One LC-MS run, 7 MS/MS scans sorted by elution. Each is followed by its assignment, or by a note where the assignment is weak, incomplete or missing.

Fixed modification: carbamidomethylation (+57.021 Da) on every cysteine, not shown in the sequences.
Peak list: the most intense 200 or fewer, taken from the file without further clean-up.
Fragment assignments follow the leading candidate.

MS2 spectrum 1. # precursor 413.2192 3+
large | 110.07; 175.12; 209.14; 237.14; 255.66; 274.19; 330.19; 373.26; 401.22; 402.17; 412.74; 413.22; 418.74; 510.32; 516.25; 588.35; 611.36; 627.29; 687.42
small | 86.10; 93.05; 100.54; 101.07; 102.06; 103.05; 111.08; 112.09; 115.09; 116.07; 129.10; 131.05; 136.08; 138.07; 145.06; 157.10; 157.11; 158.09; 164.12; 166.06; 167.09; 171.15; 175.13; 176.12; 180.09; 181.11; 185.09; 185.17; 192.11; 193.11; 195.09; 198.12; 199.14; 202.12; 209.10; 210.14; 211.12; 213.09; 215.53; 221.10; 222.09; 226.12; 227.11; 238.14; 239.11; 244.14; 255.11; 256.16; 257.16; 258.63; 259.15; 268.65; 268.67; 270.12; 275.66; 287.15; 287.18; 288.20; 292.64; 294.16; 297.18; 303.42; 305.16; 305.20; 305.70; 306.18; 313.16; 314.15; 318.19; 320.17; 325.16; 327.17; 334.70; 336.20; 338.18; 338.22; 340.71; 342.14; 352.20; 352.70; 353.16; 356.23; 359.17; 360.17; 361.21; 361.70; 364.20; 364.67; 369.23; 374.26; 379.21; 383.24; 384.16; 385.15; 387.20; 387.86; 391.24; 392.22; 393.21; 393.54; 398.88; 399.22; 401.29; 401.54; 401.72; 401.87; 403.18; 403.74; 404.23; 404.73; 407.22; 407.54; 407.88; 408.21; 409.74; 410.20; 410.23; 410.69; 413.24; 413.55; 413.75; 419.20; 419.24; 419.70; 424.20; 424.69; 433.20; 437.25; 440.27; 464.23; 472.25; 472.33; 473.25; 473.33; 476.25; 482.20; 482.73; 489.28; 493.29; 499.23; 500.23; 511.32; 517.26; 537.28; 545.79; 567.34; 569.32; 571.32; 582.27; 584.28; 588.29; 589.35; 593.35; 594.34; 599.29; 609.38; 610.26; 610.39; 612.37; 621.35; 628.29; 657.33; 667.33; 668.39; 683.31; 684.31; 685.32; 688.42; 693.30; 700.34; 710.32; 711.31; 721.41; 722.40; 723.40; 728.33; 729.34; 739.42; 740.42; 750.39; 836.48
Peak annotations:
mz,ion
175.12,y1 +R
274.19,y2 +V
373.26,y3 +V
510.32,y4 +H
255.66,y4 2+
611.36,y5 +T
306.18,y5 2+
739.42,y6 +Q
836.48,y7 +P
418.74,y7 2+
476.25,y8 2+ +D
131.05,b1 +[Carbamyl]-S
287.15,b2 +R
402.17,b3 +D
499.23,b4 +P
627.29,b5 +Q
314.15,b5 2+
728.33,b6 +T
364.67,b6 2+
433.20,b7 2+ +H
482.73,b8 2+ +V
157.11,y1-H2O
158.09,y1-NH3
257.16,y2-NH3
356.23,y3-NH3
493.29,y4-NH3
593.35,y5-H2O
594.34,y5-NH3
297.18,y5-H2O 2+
721.41,y6-H2O
722.40,y6-NH3
361.21,y6-H2O 2+
361.70,y6-NH3 2+
409.74,y7-H2O 2+
410.23,y7-NH3 2+
545.79,y9-NH3 2+
270.12,b2-NH3
384.16,b3-H2O
385.15,b3-NH3
482.20,b4-NH3
610.26,b5-NH3
710.32,b6-H2O
711.31,b6-NH3
424.20,b7-H2O 2+
424.69,b7-NH3 2+
103.05,a1
259.15,a2
599.29,a5
700.34,a6
407.22,precursor-H2O 3+
407.54,precursor-NH3 3+
413.22,precursor 3+
171.15,int(VV-CO)
185.09,int(DP-CO)
198.12,int(PQ-CO)
199.14,int(VV)
209.14,int(HV-CO)
211.12,int(TH-CO)
213.09,int(DP)
221.10,int(TH-H2O)
226.12,int(PQ)
237.14,int(HV)
239.11,int(TH)
320.17,int(THV-H2O)
327.17,int(PQT)
336.20,int(HVV)
338.18,int(THV)
437.25,int(THVV)
464.23,int(PQTH)
101.07,imm(Q)
110.07,imm(H)
112.09,imm(R-NH3)
111.08,imm(H) isotope
176.12,y1 isotope
210.14,int(HV-CO) isotope
238.14,int(HV) isotope
256.16,y4 2+ isotope
374.26,y3 isotope
403.18,b3 isotope
407.88,precursor-NH3 3+ isotope
408.21,precursor-NH3 3+ 2nd isotope
413.55,precursor 3+ isotope
419.24,y7 2+ isotope
500.23,b4 isotope
511.32,y4 isotope
612.37,y5 isotope
628.29,b5 isotope
723.40,y6-NH3 isotope
729.34,b6 isotope
740.42,y6 isotope
Suggested sequence: [Carbamyl]-SRDPQTHVVR (80%)

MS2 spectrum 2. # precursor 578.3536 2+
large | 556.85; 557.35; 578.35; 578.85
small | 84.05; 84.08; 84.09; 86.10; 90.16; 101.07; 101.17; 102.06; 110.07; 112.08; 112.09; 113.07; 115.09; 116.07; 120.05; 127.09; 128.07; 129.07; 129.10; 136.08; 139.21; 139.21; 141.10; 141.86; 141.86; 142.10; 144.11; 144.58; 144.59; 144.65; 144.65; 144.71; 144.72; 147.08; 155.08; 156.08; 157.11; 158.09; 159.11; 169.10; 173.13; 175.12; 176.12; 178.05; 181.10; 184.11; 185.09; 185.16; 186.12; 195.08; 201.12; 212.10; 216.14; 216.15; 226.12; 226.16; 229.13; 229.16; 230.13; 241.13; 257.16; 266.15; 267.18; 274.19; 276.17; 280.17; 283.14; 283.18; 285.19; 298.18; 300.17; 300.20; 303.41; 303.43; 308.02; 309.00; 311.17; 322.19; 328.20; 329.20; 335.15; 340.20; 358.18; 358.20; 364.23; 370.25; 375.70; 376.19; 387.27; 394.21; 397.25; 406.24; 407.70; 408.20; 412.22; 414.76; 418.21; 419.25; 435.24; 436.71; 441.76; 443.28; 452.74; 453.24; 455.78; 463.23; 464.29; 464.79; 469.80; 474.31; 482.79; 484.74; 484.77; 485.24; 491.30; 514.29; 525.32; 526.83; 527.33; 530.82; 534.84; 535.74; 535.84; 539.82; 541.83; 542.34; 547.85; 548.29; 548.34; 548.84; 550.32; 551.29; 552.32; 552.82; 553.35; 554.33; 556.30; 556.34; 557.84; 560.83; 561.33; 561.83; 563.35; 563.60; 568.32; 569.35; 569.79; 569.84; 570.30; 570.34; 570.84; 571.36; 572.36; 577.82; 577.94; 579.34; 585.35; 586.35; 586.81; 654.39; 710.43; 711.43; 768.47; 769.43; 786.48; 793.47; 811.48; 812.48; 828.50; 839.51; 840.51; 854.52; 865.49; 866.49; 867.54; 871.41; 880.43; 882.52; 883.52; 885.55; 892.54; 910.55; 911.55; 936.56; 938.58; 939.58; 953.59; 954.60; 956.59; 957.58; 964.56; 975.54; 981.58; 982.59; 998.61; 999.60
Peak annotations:
mz,ion
175.12,y1 +R
274.19,y2 +V
387.27,y3 +L
474.31,y4 +S
571.36,y5 +P
364.23,y6 2+ +R
828.50,y7 +T
414.76,y7 2+
464.29,y8 2+ +V
229.13,b2 +GK[Carbamyl]
328.20,b3 +V
585.35,b5 +TR
769.43,b7 +PS
882.52,b8 +L
441.76,b8 2+
981.58,b9 +V
491.30,b9 2+
157.11,y1-H2O
158.09,y1-NH3
257.16,y2-NH3
370.25,y3-NH3
553.35,y5-H2O
554.33,y5-NH3
710.43,y6-NH3
811.48,y7-NH3
406.24,y7-NH3 2+
910.55,y8-NH3
455.78,y8-NH3 2+
212.10,b2-NH3
311.17,b3-NH3
412.22,b4-NH3
568.32,b5-NH3
865.49,b8-NH3
964.56,b9-NH3
482.79,b9-NH3 2+
300.20,a3
557.35,a5
854.52,a8
953.59,a9
569.35,precursor-H2O 2+
569.84,precursor-NH3 2+
578.35,precursor 2+
173.13,int(VT-CO)
185.09,int(PS)
201.12,int(VT)
280.17,int(PSL-H2O)
298.18,int(PSL)
397.25,int(PSLV)
86.10,imm(L/I)
112.09,imm(R-NH3)
176.12,y1 isotope
230.13,b2 isotope
329.20,b3 isotope
464.79,y8 2+ isotope
570.34,precursor-NH3 2+ isotope
570.84,precursor-NH3 2+ 2nd isotope
572.36,y5 isotope
578.85,precursor 2+ isotope
586.35,b5 isotope
711.43,y6-NH3 isotope
812.48,y7-NH3 isotope
866.49,b8-NH3 isotope
883.52,b8 isotope
911.55,y8-NH3 isotope
954.60,a9 isotope
982.59,b9 isotope
Suggested sequence: GK[Carbamyl]VTRPSLVR (65%); or [Carbamyl]-GKVTRPSLVR (20%)
These differ only in where the modification sits.

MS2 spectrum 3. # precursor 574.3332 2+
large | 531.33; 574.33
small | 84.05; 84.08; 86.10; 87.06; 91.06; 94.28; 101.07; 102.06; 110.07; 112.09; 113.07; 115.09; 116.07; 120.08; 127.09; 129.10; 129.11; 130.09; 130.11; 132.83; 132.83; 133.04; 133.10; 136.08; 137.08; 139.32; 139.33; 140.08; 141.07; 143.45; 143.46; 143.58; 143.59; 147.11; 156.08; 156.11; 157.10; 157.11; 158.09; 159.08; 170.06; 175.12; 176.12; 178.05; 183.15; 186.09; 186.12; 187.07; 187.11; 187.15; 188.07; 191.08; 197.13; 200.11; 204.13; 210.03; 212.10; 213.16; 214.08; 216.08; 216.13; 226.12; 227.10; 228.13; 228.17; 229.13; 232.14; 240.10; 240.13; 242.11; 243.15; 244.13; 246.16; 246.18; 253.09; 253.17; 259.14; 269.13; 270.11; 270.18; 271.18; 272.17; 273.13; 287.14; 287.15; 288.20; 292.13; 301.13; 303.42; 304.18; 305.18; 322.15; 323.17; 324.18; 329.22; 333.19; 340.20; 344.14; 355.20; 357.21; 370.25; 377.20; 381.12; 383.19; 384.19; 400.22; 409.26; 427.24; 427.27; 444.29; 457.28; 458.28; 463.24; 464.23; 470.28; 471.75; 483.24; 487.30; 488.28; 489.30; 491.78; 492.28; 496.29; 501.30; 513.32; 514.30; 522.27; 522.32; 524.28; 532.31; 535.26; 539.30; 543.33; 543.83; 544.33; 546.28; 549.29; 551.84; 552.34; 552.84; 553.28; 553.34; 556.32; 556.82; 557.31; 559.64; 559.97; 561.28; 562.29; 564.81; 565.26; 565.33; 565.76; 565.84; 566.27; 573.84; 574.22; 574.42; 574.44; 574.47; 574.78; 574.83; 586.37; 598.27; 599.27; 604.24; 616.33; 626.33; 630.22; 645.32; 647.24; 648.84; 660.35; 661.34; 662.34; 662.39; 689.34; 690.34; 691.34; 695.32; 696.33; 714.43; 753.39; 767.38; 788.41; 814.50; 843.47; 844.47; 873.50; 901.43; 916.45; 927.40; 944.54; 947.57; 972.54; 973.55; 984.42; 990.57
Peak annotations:
mz,ion
175.12,y1 +R
246.16,y2 +A
487.30,y4 +QL
586.37,y5 +V
714.43,y6 +Q
843.47,y7 +E
304.18,b2 +FR
561.28,b4 +EQ
660.35,b5 +V
788.41,b6 +Q
972.54,b8 +LA
157.11,y1-H2O
158.09,y1-NH3
229.13,y2-NH3
470.28,y4-NH3
491.78,y8-NH3 2+
287.15,b2-NH3
944.54,a8
564.81,precursor-H2O 2+
84.05,imm(E-H2O)
86.10,imm(L/I)
101.07,imm(Q)
102.06,imm(E)
112.09,imm(R-NH3)
120.08,imm(F)
129.11,imm(R)
176.12,y1 isotope
492.28,y8-NH3 2+ isotope
562.29,b4 isotope
661.34,b5 isotope
844.47,y7 isotope
973.55,b8 isotope
Suggested sequence: FREQVQLAR at M+1 (30%)

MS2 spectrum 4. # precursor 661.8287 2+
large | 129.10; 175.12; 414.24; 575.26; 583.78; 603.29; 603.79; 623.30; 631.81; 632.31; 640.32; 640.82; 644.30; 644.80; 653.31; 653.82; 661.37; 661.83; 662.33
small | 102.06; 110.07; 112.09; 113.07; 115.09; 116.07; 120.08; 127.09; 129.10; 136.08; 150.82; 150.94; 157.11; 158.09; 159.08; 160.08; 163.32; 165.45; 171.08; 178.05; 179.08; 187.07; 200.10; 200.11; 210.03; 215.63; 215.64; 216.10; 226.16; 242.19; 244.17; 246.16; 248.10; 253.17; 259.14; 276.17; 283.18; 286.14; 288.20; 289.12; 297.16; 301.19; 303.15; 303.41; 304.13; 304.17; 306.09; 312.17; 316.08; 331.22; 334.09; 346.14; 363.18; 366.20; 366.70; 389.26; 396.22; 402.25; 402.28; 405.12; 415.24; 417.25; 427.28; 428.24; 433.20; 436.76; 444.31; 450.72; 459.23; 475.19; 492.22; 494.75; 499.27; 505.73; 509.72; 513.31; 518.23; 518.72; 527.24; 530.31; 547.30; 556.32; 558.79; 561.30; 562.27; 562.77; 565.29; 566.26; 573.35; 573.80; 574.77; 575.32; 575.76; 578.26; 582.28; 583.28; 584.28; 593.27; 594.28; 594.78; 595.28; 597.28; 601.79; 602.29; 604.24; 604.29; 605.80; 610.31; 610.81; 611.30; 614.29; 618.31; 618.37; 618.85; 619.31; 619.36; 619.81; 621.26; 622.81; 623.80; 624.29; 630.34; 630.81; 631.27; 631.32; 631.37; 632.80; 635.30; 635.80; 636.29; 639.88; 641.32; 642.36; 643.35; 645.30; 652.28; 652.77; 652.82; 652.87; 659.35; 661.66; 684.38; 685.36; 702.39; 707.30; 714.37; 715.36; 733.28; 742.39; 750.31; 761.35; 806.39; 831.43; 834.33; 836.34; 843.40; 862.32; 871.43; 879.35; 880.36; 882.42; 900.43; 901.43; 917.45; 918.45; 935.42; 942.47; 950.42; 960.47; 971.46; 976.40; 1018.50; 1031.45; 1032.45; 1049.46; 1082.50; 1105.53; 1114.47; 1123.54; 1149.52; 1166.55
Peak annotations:
mz,ion
175.12,y1 +R
288.20,y2 +L
444.31,y3 +R
573.35,y4 +E
702.39,y5 +E
831.43,y6 +E
960.47,y7 +E
558.79,y8 2+ +R
363.18,b2 +[Carbamyl]-YR
492.22,b3 +E
621.26,b4 +E
750.31,b5 +E
879.35,b6 +E
518.23,b7 2+ +R
574.77,b8 2+ +L
157.11,y1-H2O
158.09,y1-NH3
427.28,y3-NH3
556.32,y4-NH3
684.38,y5-H2O
685.36,y5-NH3
942.47,y7-H2O
604.24,b4-NH3
733.28,b5-NH3
862.32,b6-NH3
509.72,b7-NH3 2+
566.26,b8-NH3 2+
179.08,a1
593.27,a4
652.82,precursor-H2O 2+
653.31,precursor-NH3 2+
661.83,precursor 2+
102.06,imm(E)
112.09,imm(R-NH3)
136.08,imm(Y)
653.82,precursor-NH3 2+ isotope
662.33,precursor 2+ isotope
880.36,b6 isotope
Suggested sequence: [Carbamyl]-YREEEERLR (65%)

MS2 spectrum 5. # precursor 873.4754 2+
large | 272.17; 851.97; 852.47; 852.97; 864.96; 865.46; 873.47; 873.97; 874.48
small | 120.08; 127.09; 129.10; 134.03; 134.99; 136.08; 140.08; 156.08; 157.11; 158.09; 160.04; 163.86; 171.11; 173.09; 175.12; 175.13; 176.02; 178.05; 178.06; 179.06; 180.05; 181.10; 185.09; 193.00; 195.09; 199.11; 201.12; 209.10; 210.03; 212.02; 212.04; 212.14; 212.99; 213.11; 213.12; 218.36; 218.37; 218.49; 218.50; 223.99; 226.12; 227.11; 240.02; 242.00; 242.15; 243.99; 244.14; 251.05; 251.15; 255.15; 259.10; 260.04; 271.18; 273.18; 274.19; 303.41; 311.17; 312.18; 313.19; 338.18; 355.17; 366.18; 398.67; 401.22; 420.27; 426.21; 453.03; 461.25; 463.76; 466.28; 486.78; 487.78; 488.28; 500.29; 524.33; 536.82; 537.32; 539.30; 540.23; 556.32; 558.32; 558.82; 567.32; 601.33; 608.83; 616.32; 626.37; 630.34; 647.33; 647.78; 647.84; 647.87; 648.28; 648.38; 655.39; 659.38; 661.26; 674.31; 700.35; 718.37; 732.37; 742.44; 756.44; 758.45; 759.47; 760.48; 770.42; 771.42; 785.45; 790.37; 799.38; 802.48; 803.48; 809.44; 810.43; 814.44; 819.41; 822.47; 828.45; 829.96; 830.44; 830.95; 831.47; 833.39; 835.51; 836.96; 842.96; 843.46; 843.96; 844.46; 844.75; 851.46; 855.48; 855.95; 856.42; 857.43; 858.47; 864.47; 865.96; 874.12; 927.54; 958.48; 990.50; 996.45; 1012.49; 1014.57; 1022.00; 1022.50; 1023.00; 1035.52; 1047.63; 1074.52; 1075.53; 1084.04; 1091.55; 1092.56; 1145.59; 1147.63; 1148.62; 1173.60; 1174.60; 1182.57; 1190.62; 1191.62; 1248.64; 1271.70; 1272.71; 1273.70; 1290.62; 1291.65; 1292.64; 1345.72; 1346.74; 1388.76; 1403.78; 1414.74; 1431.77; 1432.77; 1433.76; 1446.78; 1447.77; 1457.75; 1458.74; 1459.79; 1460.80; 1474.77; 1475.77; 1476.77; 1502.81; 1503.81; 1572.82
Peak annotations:
mz,ion
175.12,y1 +R
272.17,y2 +P
401.22,y3 +E
500.29,y4 +V
601.33,y5 +T
732.37,y6 +M
819.41,y7 +S
1091.55,y9 +TK[Carbamyl]
1190.62,y10 +V
1431.77,y13 +GAI
1502.81,y14 +A
829.96,y15 2+ +R
244.14,b2 +SR
556.32,b6
655.39,b7 +V
756.44,b8 +T
927.54,b9 +K[Carbamyl]
1014.57,b10 +S
1345.72,b13 +MTV
1474.77,b14 +E
157.11,y1-H2O
158.09,y1-NH3
255.15,y2-NH3
1074.52,y9-NH3
1173.60,y10-NH3
1414.74,y13-NH3
227.11,b2-NH3
355.17,b4-NH3
426.21,b5-NH3
539.30,b6-NH3
1457.75,b14-NH3
1446.78,a14
864.47,precursor-H2O 2+
864.96,precursor-NH3 2+
873.47,precursor 2+
242.15,int(GAI)
313.19,int(AGAI)
273.18,y2 isotope
865.46,precursor-NH3 2+ isotope
865.96,precursor-NH3 2+ 2nd isotope
873.97,precursor 2+ isotope
874.48,precursor 2+ 2nd isotope
1075.53,y9-NH3 isotope
1092.56,y9 isotope
1174.60,y10-NH3 isotope
1191.62,y10 isotope
1432.77,y13 isotope
1433.76,y13 2nd isotope
1447.77,a14 isotope
1458.74,b14-NH3 isotope
1475.77,b14 isotope
1476.77,b14 2nd isotope
1503.81,y14 isotope
Suggested sequence: SRAGAIVTK[Carbamyl]SMTVEPR (90%)

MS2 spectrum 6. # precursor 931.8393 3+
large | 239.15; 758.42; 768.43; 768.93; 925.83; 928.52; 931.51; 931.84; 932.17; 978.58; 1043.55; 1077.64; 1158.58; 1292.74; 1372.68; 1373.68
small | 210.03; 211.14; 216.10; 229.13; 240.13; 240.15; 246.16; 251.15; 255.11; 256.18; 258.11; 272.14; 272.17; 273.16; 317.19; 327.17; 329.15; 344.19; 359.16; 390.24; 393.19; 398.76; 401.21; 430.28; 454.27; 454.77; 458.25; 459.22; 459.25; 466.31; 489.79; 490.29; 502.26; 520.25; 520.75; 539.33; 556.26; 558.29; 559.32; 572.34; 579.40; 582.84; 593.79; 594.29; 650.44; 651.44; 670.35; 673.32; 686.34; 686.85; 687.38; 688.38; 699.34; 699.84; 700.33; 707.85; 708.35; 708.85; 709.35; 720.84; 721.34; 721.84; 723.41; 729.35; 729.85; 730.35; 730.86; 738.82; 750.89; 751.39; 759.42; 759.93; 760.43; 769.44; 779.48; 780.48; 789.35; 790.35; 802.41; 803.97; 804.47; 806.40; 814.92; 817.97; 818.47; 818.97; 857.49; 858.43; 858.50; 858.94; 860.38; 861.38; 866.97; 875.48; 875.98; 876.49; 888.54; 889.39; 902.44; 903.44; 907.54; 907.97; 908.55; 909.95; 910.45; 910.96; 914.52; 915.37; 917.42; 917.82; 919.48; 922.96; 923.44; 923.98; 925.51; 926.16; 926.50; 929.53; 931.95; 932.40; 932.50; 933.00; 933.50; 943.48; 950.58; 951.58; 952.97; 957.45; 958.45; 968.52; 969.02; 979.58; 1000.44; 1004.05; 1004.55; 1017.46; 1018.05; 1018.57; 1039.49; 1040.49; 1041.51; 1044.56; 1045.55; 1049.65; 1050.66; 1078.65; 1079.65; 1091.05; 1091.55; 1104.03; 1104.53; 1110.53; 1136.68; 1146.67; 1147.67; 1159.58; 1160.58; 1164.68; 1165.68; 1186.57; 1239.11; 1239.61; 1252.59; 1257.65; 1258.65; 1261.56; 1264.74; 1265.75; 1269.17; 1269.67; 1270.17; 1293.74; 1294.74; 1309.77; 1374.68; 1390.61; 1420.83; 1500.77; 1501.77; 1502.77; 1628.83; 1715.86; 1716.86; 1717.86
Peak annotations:
mz,ion
246.16,y2 +AR
317.19,y3 +A
430.28,y4 +L
559.32,y5 +E
687.38,y6 +Q
344.19,y6 2+
758.42,y7 +A
857.49,y8 +V
928.52,y9 +A
1043.55,y10 +D
1158.58,y11 +D
1257.65,y12 +V
1372.68,y13 +D
686.85,y13 2+
1500.77,y14 +K
750.89,y14 2+
1628.83,y15 +Q
814.92,y15 2+
1715.86,y16 +S
858.43,y16 2+
907.97,y17 2+ +V
1269.17,y24 2+
256.18,b2 +VR
466.31,b4 +PL
579.40,b5 +L
650.44,b6 +A
779.48,b7 +E
390.24,b7 2+
907.54,b8 +Q
454.27,b8 2+
978.58,b9 +A
489.79,b9 2+
1077.64,b10 +V
539.33,b10 2+
1164.68,b11 +S
582.84,b11 2+
1292.74,b12 +Q
1420.83,b13 +K
768.43,b14 2+ +D
817.97,b15 2+ +V
875.48,b16 2+ +D
968.52,b18 2+ +DA
1018.05,b19 2+ +V
229.13,y2-NH3
670.35,y6-NH3
806.40,y15-NH3 2+
239.15,b2-NH3
1146.67,b11-H2O
866.97,b16-NH3 2+
950.58,a9
1049.65,a10
1136.68,a11
1264.74,a12
925.51,precursor-H2O 3+
925.83,precursor-NH3 3+
931.51,precursor 3+
211.14,int(PL)
216.10,int(SQ)
258.11,int(EQ)
329.15,int(AEQ)
459.22,int(SQKD)
240.15,b2-NH3 isotope
454.77,b8 2+ isotope
490.29,b9 2+ isotope
651.44,b6 isotope
688.38,y6 isotope
751.39,y14 2+ isotope
759.42,y7 isotope
760.43,y7 2nd isotope
768.93,b14 2+ isotope
769.44,b14 2+ 2nd isotope
780.48,b7 isotope
818.47,b15 2+ isotope
818.97,b15 2+ 2nd isotope
858.50,y8 isotope
858.94,y16 2+ isotope
875.98,b16 2+ isotope
876.49,b16 2+ 2nd isotope
926.16,precursor-NH3 3+ isotope
926.50,precursor-NH3 3+ 2nd isotope
929.53,y9 isotope
931.84,precursor 3+ isotope
932.17,precursor 3+ 2nd isotope
951.58,a9 isotope
969.02,b18 2+ isotope
979.58,b9 isotope
1044.56,y10 isotope
1050.66,a10 isotope
1078.65,b10 isotope
1079.65,b10 2nd isotope
1147.67,b11-H2O isotope
1159.58,y11 isotope
1160.58,y11 2nd isotope
1165.68,b11 isotope
1258.65,y12 isotope
1265.75,a12 isotope
1269.67,y24 2+ isotope
1270.17,y24 2+ 2nd isotope
1293.74,b12 isotope
1294.74,b12 2nd isotope
1373.68,y13 isotope
1374.68,y13 2nd isotope
1501.77,y14 isotope
1502.77,y14 2nd isotope
1716.86,y16 isotope
1717.86,y16 2nd isotope
Suggested sequence: VRPLLAEQAVSQKDVDDAVAQELAAR at M+1 (99%)

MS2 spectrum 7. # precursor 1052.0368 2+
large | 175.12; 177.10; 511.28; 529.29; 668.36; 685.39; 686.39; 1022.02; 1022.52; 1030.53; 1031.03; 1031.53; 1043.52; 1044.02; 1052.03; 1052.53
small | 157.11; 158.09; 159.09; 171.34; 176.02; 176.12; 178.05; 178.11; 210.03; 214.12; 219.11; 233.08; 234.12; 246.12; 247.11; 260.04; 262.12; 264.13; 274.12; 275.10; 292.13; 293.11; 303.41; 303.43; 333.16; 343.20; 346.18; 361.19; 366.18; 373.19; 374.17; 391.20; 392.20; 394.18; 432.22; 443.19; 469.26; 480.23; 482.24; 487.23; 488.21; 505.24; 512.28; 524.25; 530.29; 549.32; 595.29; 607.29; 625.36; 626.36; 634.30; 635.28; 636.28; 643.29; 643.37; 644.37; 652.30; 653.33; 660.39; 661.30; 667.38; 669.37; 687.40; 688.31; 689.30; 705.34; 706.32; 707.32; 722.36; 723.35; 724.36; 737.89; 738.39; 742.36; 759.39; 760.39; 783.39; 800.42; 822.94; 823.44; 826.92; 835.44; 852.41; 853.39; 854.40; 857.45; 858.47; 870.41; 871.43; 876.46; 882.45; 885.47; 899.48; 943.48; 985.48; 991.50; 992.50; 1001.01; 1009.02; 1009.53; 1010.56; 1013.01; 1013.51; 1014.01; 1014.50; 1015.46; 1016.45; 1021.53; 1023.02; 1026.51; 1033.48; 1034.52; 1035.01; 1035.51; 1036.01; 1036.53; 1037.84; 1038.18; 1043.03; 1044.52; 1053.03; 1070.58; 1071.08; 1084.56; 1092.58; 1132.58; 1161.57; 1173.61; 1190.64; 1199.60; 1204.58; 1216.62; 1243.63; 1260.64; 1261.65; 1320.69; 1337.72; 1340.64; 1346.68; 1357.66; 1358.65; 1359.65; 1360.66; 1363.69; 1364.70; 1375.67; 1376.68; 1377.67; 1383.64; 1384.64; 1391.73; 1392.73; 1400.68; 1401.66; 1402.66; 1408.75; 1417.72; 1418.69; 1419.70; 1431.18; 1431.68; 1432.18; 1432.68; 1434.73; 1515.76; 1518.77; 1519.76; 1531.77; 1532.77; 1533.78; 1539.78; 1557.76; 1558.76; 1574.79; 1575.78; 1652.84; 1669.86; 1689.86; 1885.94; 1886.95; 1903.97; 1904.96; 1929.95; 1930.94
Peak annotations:
mz,ion
175.12,y1 +R
685.39,y5
800.42,y6 +D
899.48,y7 +V
1070.58,y8 +K[Carbamyl]
292.13,b2 +QY
391.20,b3 +V
505.24,b4 +N
652.30,b5 +F
723.35,b6 +A
870.41,b7 +F
1033.48,b8 +Y
1204.58,b9 +K[Carbamyl]
1418.69,b11 +VD
157.11,y1-H2O
158.09,y1-NH3
668.36,y5-NH3
783.39,y6-NH3
882.45,y7-NH3
1216.62,y9-NH3
1363.69,y10-NH3
1434.73,y11-NH3
274.12,b2-H2O
275.10,b2-NH3
373.19,b3-H2O
374.17,b3-NH3
487.23,b4-H2O
488.21,b4-NH3
634.30,b5-H2O
635.28,b5-NH3
705.34,b6-H2O
706.32,b6-NH3
852.41,b7-H2O
853.39,b7-NH3
1015.46,b8-H2O
1016.45,b8-NH3
1400.68,b11-H2O
1401.66,b11-NH3
264.13,a2
1043.03,precursor-H2O 2+
1043.52,precursor-NH3 2+
1052.03,precursor 2+
214.12,int(VN)
219.11,int(FA)
234.12,int(NF-CO)
262.12,int(NF)
333.16,int(NFA)
361.19,int(VNF)
366.18,int(FAF)
432.22,int(VNFA)
480.23,int(NFAF)
482.24,int(FYK[Carbamyl])
511.28,int(PAWR)
524.25,int(YVNF)
159.09,imm(W)
176.12,y1 isotope
392.20,b3 isotope
512.28,int(PAWR) isotope
636.28,b5-NH3 isotope
669.37,y5-NH3 isotope
686.39,y5 isotope
687.40,y5 2nd isotope
707.32,b6-NH3 isotope
854.40,b7-NH3 isotope
1044.02,precursor-NH3 2+ isotope
1044.52,precursor-NH3 2+ 2nd isotope
1052.53,precursor 2+ isotope
1053.03,precursor 2+ 2nd isotope
1364.70,y10-NH3 isotope
1402.66,b11-NH3 isotope
1419.70,b11 isotope
Suggested sequence: QYVNFAFYK[Carbamyl]VDPAWRR (90%)

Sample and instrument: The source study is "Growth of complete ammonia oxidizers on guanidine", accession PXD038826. Organism(s): Candidatus Nitrospira inopinata. Cells lysed in urea/thiourea, reduced with DTT, alkylated with iodoacetamide, trypsin digested, desalted on C18 ZipTips; nanoLC-MS on Q Exactive HF, Orbitrap MS 350-1550 m/z at 120,000 resolution. Protease for the digest: trypsin. Acquisition: HCD on Q Exactive HF.